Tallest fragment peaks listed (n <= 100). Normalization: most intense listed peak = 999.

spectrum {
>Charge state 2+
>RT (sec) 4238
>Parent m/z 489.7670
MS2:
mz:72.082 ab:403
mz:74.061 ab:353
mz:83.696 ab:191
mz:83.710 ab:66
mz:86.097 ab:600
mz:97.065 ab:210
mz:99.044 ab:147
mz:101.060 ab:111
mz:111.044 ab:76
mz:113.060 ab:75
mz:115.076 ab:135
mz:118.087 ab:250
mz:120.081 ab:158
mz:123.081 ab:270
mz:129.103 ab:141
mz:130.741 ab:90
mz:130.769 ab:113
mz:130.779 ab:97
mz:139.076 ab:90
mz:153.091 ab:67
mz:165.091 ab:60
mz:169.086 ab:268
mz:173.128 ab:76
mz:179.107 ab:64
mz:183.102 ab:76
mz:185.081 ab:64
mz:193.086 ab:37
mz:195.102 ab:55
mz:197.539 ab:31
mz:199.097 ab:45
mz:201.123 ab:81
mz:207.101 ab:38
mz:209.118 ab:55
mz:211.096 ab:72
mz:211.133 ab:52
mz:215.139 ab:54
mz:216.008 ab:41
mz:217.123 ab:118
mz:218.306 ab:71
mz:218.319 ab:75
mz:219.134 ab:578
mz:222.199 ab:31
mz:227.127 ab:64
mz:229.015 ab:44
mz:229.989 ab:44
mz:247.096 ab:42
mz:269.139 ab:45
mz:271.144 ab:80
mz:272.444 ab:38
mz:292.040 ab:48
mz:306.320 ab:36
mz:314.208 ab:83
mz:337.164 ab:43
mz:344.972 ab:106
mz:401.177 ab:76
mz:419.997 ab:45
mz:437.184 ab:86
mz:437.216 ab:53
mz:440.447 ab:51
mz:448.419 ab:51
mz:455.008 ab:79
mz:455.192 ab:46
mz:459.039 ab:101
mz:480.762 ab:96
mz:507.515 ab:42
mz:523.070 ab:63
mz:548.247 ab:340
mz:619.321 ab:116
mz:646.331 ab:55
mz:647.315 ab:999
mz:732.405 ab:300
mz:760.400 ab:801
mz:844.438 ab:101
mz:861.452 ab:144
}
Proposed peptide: REDFVLTV (secure, 98%)
PTMs: none
Formula: C44H71N11O14
Theoretical neutral mass: 977.5182 Da
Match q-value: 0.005
Residues whose order the peaks leave open: R1-D3
Fragment assignments:
72.082 V immonium
74.061 T immonium
86.097 L/I immonium
118.087 y_1+
120.081 F immonium
201.123 y_2-H2O+
215.139 internal LT
219.134 y_2+
314.208 y_3-H2O+
401.177 b_3+
480.762 p-H2O++
548.247 b_4+
619.321 a_5+
647.315 b_5+
732.405 a_6+
760.400 b_6+
861.452 b_7+

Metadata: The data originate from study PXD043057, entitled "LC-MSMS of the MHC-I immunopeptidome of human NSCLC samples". Taxonomy: Homo sapiens. The sample: material: lung tumor tissue; clinical group: non-small cell lung carcinoma; extract: MHC class I immunoprecipitation (W6/32), eluted peptides. Enzyme: none (no digestion step). Tandem mass spectra were obtained on orbitrap.